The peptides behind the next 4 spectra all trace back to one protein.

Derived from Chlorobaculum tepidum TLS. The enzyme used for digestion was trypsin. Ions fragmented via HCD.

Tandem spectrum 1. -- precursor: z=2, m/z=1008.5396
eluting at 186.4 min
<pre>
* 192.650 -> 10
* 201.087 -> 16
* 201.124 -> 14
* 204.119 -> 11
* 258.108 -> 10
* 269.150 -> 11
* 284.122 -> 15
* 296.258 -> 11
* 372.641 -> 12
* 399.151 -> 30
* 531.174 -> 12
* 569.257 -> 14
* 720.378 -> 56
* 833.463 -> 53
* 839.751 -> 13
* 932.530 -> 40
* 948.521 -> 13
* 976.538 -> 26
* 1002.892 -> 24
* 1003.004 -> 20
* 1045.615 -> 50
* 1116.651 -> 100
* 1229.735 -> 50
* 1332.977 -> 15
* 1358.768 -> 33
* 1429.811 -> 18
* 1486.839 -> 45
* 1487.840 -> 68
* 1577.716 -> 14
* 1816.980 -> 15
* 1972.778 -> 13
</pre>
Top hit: EATDLGAEIALVIGGGNIFR, very high
Ion assignments: 201.087 b2, 258.108 int(GAE), 284.122 b3-H2O, 399.151 b4-H2O, 569.257 b6-H2O, 720.378 y7, 833.463 y8, 932.530 y9, 1045.615 y10, 1116.651 y11, 1229.735 y12, 1358.768 y13, 1429.811 y14, 1486.839 y15, 1487.840 y15 M+1

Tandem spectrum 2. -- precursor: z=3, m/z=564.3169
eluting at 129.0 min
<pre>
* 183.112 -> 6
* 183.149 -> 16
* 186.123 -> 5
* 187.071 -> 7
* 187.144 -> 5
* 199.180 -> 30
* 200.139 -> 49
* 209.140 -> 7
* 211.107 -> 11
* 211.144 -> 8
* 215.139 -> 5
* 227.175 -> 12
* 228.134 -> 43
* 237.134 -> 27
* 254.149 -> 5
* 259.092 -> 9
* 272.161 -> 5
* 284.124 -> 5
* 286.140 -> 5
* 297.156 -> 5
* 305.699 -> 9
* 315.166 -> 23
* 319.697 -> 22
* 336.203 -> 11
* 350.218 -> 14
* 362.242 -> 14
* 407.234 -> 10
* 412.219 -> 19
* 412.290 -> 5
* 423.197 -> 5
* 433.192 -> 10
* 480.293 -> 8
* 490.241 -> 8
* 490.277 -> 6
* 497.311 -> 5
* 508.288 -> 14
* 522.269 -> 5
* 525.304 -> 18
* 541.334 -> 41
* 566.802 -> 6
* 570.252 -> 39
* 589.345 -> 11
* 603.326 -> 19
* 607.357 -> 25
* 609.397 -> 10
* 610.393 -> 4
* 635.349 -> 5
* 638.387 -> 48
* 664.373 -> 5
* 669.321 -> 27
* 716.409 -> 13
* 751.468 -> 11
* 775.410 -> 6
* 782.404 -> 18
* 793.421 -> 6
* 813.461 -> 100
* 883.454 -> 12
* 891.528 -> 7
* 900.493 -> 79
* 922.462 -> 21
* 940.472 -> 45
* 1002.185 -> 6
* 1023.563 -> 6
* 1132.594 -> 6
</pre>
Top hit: LLKGEPIGTLVHVGEE, very high
Ion assignments: 199.180 a2, 227.175 b2, 254.149 int(IGT-H2O), 259.092 y2-H2O, 272.161 int(IGT), 284.124 int(GEP), 286.140 int(VGE), 319.697 b6++, 336.203 int(VHV), 350.218 int(LVH), 412.290 b4, 423.197 int(HVGE), 433.192 y4, 541.334 b5, 566.802 y11-H2O++, 570.252 y5, 610.393 a6, 638.387 b6, 669.321 y6, 751.468 b7, 782.404 y7, 883.454 y8, 891.528 b9-H2O, 922.462 y9-H2O, 940.472 y9, 1132.594 y11-H2O
Likely also present: NLSPLLWER, charge 2, m/z 564.31; its peaks: 228.134 b2, 315.166 b3, 412.219 b4, 490.241 y3, 525.304 b5, 603.326 y4, 716.409 y5, 813.461 y6, 900.493 y7

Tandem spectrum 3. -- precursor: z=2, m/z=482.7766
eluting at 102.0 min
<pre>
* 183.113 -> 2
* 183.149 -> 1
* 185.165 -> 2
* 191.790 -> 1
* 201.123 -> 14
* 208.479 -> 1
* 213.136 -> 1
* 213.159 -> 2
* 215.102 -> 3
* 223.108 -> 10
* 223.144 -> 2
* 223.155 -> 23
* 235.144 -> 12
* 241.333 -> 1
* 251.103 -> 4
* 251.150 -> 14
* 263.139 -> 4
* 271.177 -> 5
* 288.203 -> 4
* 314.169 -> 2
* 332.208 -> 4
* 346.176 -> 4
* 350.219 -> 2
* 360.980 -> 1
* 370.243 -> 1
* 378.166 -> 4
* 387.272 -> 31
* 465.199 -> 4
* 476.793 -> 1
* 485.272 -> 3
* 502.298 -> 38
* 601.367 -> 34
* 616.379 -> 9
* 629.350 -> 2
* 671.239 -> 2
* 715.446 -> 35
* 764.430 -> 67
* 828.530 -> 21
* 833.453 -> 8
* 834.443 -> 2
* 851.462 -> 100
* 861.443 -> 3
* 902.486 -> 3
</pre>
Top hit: ISYVDVIR, very high
Ion assignments: 183.113 b2-H2O, 185.165 int(VI-CO), 201.123 b2, 213.159 int(VI), 215.102 int(VD), 223.108 int(SY-CO), 235.144 int(YV-CO), 251.103 int(SY), 263.139 int(YV), 271.177 y2-NH3, 288.203 y2, 314.169 int(VDV), 346.176 b3-H2O, 370.243 y3-NH3, 378.166 int(YVD), 387.272 y3, 465.199 int(SYVD), 485.272 y4-NH3, 502.298 y4, 601.367 y5, 764.430 y6, 833.453 y7-H2O, 834.443 y7-NH3, 851.462 y7
Likely also present: HLVINLTR, charge 2, m/z 483.30; its peaks: 251.150 b2, 350.219 b3, 616.379 y5, 715.446 y6, 828.530 y7

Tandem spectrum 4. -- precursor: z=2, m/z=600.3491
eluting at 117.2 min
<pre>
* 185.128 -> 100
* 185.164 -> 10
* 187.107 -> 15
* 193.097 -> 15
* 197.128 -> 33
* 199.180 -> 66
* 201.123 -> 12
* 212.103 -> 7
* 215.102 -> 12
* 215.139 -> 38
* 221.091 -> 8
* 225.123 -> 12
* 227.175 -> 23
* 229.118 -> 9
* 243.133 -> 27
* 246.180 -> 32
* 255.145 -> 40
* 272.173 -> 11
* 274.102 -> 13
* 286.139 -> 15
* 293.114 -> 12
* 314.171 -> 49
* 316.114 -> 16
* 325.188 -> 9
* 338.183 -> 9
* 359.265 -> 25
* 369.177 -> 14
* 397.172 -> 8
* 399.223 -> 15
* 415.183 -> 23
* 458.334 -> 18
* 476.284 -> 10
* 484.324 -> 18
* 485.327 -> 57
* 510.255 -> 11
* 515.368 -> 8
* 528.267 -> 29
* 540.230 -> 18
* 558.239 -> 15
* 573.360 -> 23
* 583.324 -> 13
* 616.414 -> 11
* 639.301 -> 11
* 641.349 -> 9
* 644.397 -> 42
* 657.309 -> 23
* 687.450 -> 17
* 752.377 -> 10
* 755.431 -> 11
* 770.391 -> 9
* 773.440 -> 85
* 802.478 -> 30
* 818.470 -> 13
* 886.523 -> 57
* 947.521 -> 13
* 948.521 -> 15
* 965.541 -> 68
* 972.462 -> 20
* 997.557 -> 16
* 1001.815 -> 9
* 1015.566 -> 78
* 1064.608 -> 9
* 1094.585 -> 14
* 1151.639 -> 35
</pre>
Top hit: AIEIEADVIVK, very high
Ion assignments: 185.128 b2, 246.180 y2, 286.139 int(ADV), 314.171 b3, 316.114 int(EAD), 359.265 y3, 399.223 int(ADVI), 415.183 int(EADV), 458.334 y4, 573.360 y5, 644.397 y6, 755.431 y7-H2O, 773.440 y7, 886.523 y8, 997.557 y9-H2O, 1015.566 y9

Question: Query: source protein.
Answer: Uridylate kinase (pyrH, P59003).

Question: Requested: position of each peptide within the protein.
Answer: EATDLGAEIALVIGGGNIFR (38-57), AIEIEADVIVK (148-158), ISYVDVIR (182-189), LLKGEPIGTLVHVGEE (224-239).

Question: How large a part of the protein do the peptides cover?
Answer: 23% coverage, from 55 of 239 residues.